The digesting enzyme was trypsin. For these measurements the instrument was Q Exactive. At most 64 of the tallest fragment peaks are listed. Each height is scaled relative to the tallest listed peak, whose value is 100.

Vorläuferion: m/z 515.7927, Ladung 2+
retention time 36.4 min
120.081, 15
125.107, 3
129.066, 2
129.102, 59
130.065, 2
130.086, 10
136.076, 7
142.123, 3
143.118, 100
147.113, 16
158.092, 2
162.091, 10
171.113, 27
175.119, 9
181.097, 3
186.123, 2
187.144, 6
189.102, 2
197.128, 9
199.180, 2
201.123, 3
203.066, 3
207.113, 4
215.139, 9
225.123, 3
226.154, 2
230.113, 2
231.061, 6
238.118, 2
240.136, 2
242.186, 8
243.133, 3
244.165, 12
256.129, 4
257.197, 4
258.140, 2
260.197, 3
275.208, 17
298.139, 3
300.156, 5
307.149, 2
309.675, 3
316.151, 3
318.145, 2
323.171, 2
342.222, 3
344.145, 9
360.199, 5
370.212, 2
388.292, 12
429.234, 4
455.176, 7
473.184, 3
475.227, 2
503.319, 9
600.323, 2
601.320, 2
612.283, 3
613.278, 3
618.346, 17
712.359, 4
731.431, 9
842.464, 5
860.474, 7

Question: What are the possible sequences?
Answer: GIELN(+0.98)DIKK
Confidence in the match: 99%

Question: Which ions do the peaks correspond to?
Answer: 129.102 -> y1-H2O | 130.086 -> y1-NH3 | 143.118 -> a2 | 147.113 -> y1 | 171.113 -> b2 | 203.066 -> internal-N(+0.98)D-CO | 215.139 -> internal-IE-CO | 225.123 -> internal-IE-H2O | 231.061 -> internal-N(+0.98)D | 242.186 -> internal-IK | 243.133 -> internal-IE | 257.197 -> y2-H2O | 275.208 -> y2 | 300.156 -> b3 | 309.675 -> y5^2 | 344.145 -> internal-LN(+0.98)D | 388.292 -> y3 | 473.184 -> internal-ELN(+0.98)D | 503.319 -> y4 | 601.320 -> y5-NH3 | 618.346 -> y5 | 731.431 -> y6 | 842.464 -> y7-H2O | 860.474 -> y7